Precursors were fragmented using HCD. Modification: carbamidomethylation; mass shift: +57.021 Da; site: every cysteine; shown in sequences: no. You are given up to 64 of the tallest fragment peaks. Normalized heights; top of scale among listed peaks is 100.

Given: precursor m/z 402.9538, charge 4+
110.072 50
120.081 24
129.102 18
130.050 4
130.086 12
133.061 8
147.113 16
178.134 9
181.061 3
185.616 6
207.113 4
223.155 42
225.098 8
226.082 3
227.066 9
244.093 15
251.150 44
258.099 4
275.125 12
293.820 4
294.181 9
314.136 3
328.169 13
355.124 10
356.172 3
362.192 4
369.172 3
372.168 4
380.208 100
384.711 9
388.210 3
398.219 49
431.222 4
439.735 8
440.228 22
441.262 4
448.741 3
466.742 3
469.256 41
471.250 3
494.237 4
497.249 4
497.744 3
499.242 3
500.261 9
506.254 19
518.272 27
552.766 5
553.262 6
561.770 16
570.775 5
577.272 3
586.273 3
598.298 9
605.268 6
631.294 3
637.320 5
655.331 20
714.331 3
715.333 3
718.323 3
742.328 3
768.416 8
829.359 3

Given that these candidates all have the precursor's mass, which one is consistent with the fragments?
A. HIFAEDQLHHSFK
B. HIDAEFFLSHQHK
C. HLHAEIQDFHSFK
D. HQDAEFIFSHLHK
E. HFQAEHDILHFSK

A fits best. The matched b and y ions number 14 for A, 3 for B, 5 for C, 3 for D and 2 for E.

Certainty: 0.99
Peaks accounted for: 110.072 is Imm-H, 120.081 is Imm-F, 129.102 is y1-H2O, 130.086 is y1-NH3, 147.113 is y1, 223.155 is a2, 225.098 is HS internal, 244.093 is DQ internal, 251.150 is b2, 275.125 is HH internal, 294.181 is y2, 328.169 is y5(2+), 372.168 is HSF internal, 380.208 is b3-H2O, 384.711 is y6(2+), 388.210 is LHH internal, 398.219 is b3, 439.735 is y7-H2O(2+), 440.228 is y7-NH3(2+), 441.262 is a4, 448.741 is y7(2+), 469.256 is b4, 494.237 is DQLH internal, 497.249 is y8-H2O(2+), 497.744 is y8-NH3(2+), 500.261 is y4-H2O, 506.254 is y8(2+), 518.272 is y4, 561.770 is y9-H2O(2+), 570.775 is y9(2+), 598.298 is b5, 637.320 is y5-H2O, 655.331 is y5, 768.416 is y6